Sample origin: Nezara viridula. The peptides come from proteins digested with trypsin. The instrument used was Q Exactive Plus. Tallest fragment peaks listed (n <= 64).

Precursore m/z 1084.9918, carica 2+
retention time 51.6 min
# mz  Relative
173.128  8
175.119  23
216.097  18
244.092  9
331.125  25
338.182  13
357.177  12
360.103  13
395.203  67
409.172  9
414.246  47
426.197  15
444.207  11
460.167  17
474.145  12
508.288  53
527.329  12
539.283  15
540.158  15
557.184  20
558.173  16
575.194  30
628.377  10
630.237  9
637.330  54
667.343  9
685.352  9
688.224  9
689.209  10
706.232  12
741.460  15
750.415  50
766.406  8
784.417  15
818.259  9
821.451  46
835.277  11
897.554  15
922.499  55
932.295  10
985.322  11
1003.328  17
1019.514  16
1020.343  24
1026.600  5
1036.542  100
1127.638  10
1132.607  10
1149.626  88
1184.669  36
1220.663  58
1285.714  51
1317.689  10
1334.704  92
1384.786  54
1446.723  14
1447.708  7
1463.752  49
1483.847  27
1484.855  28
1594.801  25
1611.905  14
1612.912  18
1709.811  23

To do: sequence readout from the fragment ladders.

Precursor (2+) at m/z 1084.9918: neutral mass 2167.969 Da.

Starting from water plus a proton (19.018), the y series reads from the C-terminus:
y1 175.119: +156.101 = R
y2 338.182: +163.063 = Y
y3 395.203: +57.021 = G
y4 508.288: +113.085 = L/I
y5 637.330: +129.042 = E
y6 750.415: +113.085 = L/I
y7 821.451: +71.036 = A
y8 922.499: +101.048 = T
y9 1036.542: +114.043 = N
y10 1149.626: +113.084 = L/I
y11 1220.663: +71.037 = A
y12 1334.704: +114.041 = N
y13 1463.752: +129.048 = E
y14 1594.801: +131.049 = M
y15 1709.811: +115.010 = D
MH+ exceeds the last y ion by 459.17, corresponding to unidentified residues

From a start of one proton (1.007), the b ions read from the N-terminal end:
b2 216.097: +215.090 = a mass that would fit N + T, or Q + S
b3 331.125: +115.028 = D
b4 460.167: +129.042 = E
b5 575.194: +115.027 = D
b6 706.232: +131.038 = M
b7 835.277: +129.045 = E

So far the sequence reads {215.090}DEDMENALNTALELGYR, with masses in place of the unread parts. Leu and Ile weigh the same, so both are written L.

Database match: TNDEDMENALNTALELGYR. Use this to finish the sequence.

Gap 215.090 -> TN (215.091)
Whole peptide: calculated 2167.969 Da, measured 2167.969.

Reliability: near certain
Assigned peaks: 175.119 is y1, 338.182 is y2, 395.203 is y3, 508.288 is y4, 637.330 is y5, 750.415 is y6, 821.451 is y7, 922.499 is y8, 1036.542 is y9, 1149.626 is y10, 1220.663 is y11, 1334.704 is y12, 1463.752 is y13, 1594.801 is y14, 1709.811 is y15, 216.097 is b2, 331.125 is b3, 460.167 is b4, 575.194 is b5, 706.232 is b6, 835.277 is b7, 1019.514 is y9-NH3, 1132.607 is y10-NH3, 1317.689 is y12-NH3, 1446.723 is y13-NH3, 557.184 is b5-H2O, 558.173 is b5-NH3, 688.224 is b6-H2O, 689.209 is b6-NH3, 932.295 is b8-NH3, 1003.328 is b9-NH3, 244.092 is internal EN, 360.103 is internal DED, 474.145 is internal NDED
Probable second peptide in the scan: SLGADLQVVTGTEGVLTLPAAR [z=2] - 414.246 is y4, 444.207 is b5, 527.329 is y5, 628.377 is y6, 685.352 is b7, 741.460 is y7, 784.417 is b8, 897.554 is y9, 1026.600 is y10, 1127.638 is y11, 1184.669 is y12, 1285.714 is y13, 1384.786 is y14, 1483.847 is y15, 1611.905 is y16